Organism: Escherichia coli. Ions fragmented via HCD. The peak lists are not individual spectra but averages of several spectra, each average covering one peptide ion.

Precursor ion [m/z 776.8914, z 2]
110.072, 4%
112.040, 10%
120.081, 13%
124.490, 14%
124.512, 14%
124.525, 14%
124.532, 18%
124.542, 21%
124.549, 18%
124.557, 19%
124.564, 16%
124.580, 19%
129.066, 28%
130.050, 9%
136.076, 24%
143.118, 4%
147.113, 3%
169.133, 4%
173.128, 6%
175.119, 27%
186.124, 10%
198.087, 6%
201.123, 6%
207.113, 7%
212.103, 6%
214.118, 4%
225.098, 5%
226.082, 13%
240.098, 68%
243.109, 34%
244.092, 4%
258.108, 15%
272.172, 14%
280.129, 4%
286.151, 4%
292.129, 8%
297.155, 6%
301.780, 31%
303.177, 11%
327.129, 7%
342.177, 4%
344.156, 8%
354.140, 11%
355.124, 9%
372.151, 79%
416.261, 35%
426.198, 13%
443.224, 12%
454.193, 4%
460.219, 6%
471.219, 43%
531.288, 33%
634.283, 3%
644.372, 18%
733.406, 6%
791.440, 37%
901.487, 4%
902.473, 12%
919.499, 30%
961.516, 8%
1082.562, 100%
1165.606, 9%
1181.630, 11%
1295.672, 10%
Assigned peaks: imm F 120.081, b1+ 130.050, imm Y 136.076, y1+ 175.119, internal NV-CO 186.124, internal NV 214.118, b2-H2O+ 240.098, internal QN 243.109, b2+ 258.108, y2-NH3+ 286.151, internal YQ 292.129, y2+ 303.177, internal QNV 342.177, a3+ 344.156, b3-H2O+ 354.140, b3-NH3+ 355.124, b3+ 372.151, y3+ 416.261, a4+ 443.224, b4-NH3+ 454.193, b4+ 471.219, y4+ 531.288, b5+ 634.283, y5+ 644.372, y6+ 791.440, y7-H2O+ 901.487, y7-NH3+ 902.473, y7+ 919.499, y8+ 1082.562, y9+ 1181.630, y10+ 1295.672
Suggested sequence: (ac)-SQNVYQFIDLQR
Match probability: 99%
Modifications: acetylation on the N-terminus; Calculated monoisotopic mass: 1551.7682 Da; Bond coverage: 11 of 11; Protein: Glutamate synthase [NADPH] small chain (gltD, P09832); Protein's organism: Escherichia coli; Order not shown by the fragments: none